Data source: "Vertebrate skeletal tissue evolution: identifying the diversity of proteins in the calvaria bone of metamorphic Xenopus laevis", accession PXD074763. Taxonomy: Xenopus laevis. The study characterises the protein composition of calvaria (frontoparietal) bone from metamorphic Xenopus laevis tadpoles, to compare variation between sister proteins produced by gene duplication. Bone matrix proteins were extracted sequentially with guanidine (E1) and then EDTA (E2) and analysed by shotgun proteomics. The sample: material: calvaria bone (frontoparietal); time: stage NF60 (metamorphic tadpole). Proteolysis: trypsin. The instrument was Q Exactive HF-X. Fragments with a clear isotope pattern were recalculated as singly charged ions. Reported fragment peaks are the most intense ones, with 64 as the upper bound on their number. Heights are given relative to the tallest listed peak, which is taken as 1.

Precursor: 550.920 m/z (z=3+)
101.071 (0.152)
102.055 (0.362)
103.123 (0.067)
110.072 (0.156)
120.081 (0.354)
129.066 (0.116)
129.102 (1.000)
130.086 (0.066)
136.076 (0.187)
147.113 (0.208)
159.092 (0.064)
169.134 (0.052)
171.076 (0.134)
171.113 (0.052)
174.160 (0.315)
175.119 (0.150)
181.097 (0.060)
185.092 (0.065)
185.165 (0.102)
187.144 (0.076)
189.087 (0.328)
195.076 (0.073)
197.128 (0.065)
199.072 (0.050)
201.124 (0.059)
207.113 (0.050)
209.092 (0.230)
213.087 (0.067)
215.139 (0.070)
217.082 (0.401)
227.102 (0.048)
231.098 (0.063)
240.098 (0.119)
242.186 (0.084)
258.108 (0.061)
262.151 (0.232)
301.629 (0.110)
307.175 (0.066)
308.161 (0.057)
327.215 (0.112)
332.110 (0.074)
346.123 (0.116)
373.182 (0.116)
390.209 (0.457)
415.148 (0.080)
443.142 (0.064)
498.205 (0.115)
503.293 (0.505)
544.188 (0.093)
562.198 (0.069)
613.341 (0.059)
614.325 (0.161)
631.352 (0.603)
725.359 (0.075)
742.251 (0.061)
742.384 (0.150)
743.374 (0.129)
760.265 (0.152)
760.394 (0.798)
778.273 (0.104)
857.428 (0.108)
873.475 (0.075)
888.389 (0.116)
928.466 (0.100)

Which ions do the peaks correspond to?
y(1) 175.12; y(2) 262.15; y(3) 390.21; y(4) 503.29; y(5) 631.35; y(6) 760.39; y(7) 873.48; b(2) 217.08; b(3) 346.12; b(5) 562.20; b(7) 778.27; y(3)-NH3 373.18; y(5)-H2O 613.34; y(5)-NH3 614.33; y(5)-H2O^2 307.18; y(6)-H2O 742.38; y(6)-NH3 743.37; b(2)-H2O 199.07; b(5)-H2O 544.19; b(7)-H2O 760.27; a(2) 189.09; int(TL-CO) 187.14; int(TL-H2O) 197.13; int(ET-H2O) 213.09; int(TL) 215.14; int(ET) 231.10; int(EQ-H2O) 240.10; int(EQ) 258.11; int(TDD) 332.11; imm Q 101.07; imm E 102.06

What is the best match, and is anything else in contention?
SEETDDTLEQLQSR
Confidence: firm

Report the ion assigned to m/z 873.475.
At m/z 873.475: y(7), corresponding to the last 7 residues (LEQLQSR), charge 1+.